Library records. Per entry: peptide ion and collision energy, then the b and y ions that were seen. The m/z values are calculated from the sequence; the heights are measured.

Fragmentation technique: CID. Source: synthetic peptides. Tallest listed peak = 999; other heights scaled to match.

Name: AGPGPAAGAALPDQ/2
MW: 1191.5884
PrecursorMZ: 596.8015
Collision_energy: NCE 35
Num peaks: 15
262.103 20 y2
359.156 759 y3
451.230 40 b6
472.240 210 y4
522.267 60 b7
543.277 70 y5
579.289 50 b8
614.314 20 y6
650.326 70 b9
671.336 70 y7
721.363 210 b10
742.373 30 y8
834.447 999 b11
931.500 10 b12
1046.526 50 b13

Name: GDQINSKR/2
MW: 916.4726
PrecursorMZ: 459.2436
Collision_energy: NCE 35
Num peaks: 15
173.056 58 b2
175.119 116 y1
301.114 246 b3
303.214 58 y2
372.188 14 b7++
373.219 999 y6++
390.246 159 y3
414.198 72 b4
430.733 130 y7++
504.289 652 y4
528.241 29 b5
615.273 29 b6
617.373 391 y5
743.368 14 b7
745.432 43 y6

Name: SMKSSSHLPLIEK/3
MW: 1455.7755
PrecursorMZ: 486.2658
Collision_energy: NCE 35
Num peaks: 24
147.113 10 y1
219.080 50 b2
276.155 30 y2
300.192 100 y5++
356.734 30 y6++
373.169 569 b7++
389.239 30 y3
425.263 70 y7++
429.711 290 b8++
468.779 50 y8++
478.237 60 b9++
502.324 20 y4
512.295 30 y9++
534.779 40 b10++
555.811 130 y10++
591.321 70 b11++
599.376 999 y5
608.271 50 b6
619.859 470 y11++
655.842 110 b12++
685.379 10 y12++
712.460 160 y6
745.330 180 b7
858.414 60 b8

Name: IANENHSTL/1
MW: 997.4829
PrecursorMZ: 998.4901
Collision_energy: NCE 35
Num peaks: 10
428.214 20 b4
457.241 220 y4
542.257 50 b5
571.283 170 y5
679.316 999 b6
700.326 60 y6
766.348 939 b7
814.369 340 y7
867.396 889 b8
885.406 140 y8

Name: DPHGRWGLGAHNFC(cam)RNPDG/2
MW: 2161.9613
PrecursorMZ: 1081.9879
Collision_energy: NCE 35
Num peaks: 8
881.411 20 b15++
907.419 40 y16++
938.432 20 b16++
976.475 60 b9
979.405 10 y8
986.958 190 b17++
1024.474 999 y18++
1044.472 110 b18++

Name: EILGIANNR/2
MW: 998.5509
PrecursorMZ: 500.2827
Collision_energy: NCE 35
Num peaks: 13
175.119 20 y1
243.134 100 b2
289.162 30 y2
356.218 50 b3
379.219 310 y7++
403.205 160 y3
413.239 60 b4
474.242 999 y4
526.324 180 b5
587.326 90 y5
597.361 40 b6
644.347 280 y6
757.432 180 y7

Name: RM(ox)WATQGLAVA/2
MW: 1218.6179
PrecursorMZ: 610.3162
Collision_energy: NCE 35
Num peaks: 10
189.123 10 y2
480.740 40 b8++
516.258 559 b9++
558.325 20 y6
561.260 20 b4
565.792 999 b10++
662.308 10 b5
790.366 20 b6
960.472 60 b8
1031.509 110 b9

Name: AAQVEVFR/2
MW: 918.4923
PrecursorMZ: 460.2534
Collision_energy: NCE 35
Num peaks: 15
143.081 50 b2
175.119 130 y1
271.140 300 b3
322.187 310 y2
325.187 10 y5++
370.208 230 b4
389.216 999 y6++
421.256 270 y3
424.735 90 y7++
499.251 130 b5
550.298 579 y4
598.320 130 b6
649.367 739 y5
745.388 70 b7
777.425 140 y6

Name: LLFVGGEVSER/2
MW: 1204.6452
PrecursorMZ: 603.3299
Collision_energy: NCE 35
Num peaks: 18
227.175 160 b2
304.162 40 y2
374.244 280 b3
391.194 130 y3
473.312 210 b4
490.262 480 y4
530.334 130 b5
546.788 30 y10++
587.355 30 b6
619.305 50 y5
676.326 290 y6
716.398 60 b7
733.348 999 y7
815.466 80 b8
832.416 380 y8
902.498 30 b9
979.484 430 y9
1031.541 20 b10

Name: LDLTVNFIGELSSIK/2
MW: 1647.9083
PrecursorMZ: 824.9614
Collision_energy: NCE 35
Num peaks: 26
342.202 20 b3
347.229 110 y3
434.261 180 y4
443.250 60 b4
497.284 10 y9++
542.318 120 b5
547.345 120 y5
654.364 20 y12++
656.361 60 b6
676.388 120 y6
710.906 160 y13++
733.409 689 y7
768.419 70 y14++
803.430 90 b7
846.493 390 y8
916.514 120 b8
973.535 40 b9
993.562 300 y9
1102.578 50 b10
1107.604 999 y10
1206.673 250 y11
1215.662 90 b11
1302.694 70 b12
1307.721 160 y12
1420.805 20 y13
1502.810 30 b14

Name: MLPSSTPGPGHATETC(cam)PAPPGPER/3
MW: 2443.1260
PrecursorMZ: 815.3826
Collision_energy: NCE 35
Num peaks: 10
617.296 74 b6
652.341 148 y6
771.371 74 b8
820.431 74 y8
896.903 111 b18++
914.426 555 y18++
964.950 111 y19++
1008.466 74 y20++
1051.982 37 y21++
1100.508 999 y22++

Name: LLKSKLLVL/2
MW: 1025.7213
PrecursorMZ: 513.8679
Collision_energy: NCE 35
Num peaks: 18
227.175 270 b2
231.170 70 y2
342.244 20 b6++
344.254 10 y3
355.270 150 b3
398.786 40 b7++
400.784 619 y7++
442.302 40 b4
448.321 999 b8++
457.338 220 y4
570.397 60 b5
585.433 30 y5
672.465 460 y6
683.481 60 b6
796.565 150 b7
800.560 779 y7
895.634 220 b8
913.644 40 y8

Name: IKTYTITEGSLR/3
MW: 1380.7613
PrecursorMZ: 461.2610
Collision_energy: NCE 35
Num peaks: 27
175.119 342 y1
216.632 26 y4++
242.186 92 b2
281.153 66 y5++
288.203 66 y2
304.176 26 b5++
331.677 749 y6++
343.234 26 b3
360.718 197 b6++
375.235 145 y3
388.219 118 y7++
411.242 394 b7++
432.257 999 y4
438.743 118 y8++
475.763 197 b8++
504.274 105 b9++
506.297 79 b4
520.275 26 y9++
547.790 39 b10++
561.299 618 y5
570.798 118 y10++
604.332 53 b11++
607.345 118 b5
634.846 66 y11++
662.347 513 y6
720.429 473 b6
821.477 92 b7